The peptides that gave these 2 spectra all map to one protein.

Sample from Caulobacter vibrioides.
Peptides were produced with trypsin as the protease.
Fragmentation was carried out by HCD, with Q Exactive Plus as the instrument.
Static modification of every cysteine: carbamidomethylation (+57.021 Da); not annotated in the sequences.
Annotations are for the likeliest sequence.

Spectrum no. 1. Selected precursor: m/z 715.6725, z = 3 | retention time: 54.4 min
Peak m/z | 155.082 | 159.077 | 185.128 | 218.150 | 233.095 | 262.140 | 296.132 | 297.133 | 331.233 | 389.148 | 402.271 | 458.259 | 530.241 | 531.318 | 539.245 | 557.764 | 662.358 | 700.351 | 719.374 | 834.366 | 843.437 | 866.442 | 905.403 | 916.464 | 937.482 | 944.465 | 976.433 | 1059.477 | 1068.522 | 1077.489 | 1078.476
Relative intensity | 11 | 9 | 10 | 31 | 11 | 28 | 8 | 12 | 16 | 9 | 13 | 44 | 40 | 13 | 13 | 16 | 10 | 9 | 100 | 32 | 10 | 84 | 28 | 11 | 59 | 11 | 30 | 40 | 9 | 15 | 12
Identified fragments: y2 +AK at 218.150; y3 +L at 331.233; y4 +A at 402.271; y5 +E at 531.318; y6 +M at 662.358; y7 +G at 719.374; y8 +F at 866.442; y9 +A at 937.482; y10 +M at 1068.522; b2 +AS at 159.077; b8 at 834.366; b9 +A at 905.403; b10 +A at 976.433; b11 +T at 1077.489; b11++ at 539.245; b11-H2O at 1059.477; b11-H2O++ at 530.241; internal AL at 185.128; internal TM at 233.095; internal GMEA at 389.148
Top candidate: ASMSEKEAAATMAFGMEALAK 99%

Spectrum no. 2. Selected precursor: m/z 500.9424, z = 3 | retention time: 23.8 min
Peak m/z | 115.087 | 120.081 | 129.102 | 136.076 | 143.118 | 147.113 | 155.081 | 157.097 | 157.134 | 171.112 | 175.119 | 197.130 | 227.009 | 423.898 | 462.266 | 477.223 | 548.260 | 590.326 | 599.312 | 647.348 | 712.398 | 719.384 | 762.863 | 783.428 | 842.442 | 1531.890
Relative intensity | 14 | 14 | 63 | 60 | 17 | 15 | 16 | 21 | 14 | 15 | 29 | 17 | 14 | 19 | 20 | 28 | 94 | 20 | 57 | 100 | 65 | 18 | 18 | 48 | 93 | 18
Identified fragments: y1 +R at 175.119; y4 +TVS at 462.266; y6 +GA at 590.326; y7 +G at 647.348; b5 at 599.312; b6 +I at 712.398; b7 +A at 783.428
Top candidate: ERLEAIAAGGATVSR 99%

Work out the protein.
Nicotinate-nucleotide--dimethylbenzimidazole phosphoribosyltransferase (CCNA_01367, A0A0H3C745).

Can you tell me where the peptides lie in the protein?
ERLEAIAAGGATVSR (75-89), ASMSEKEAAATMAFGMEALAK (116-136).

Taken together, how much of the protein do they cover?
12% of the protein: 36 of 296 residues.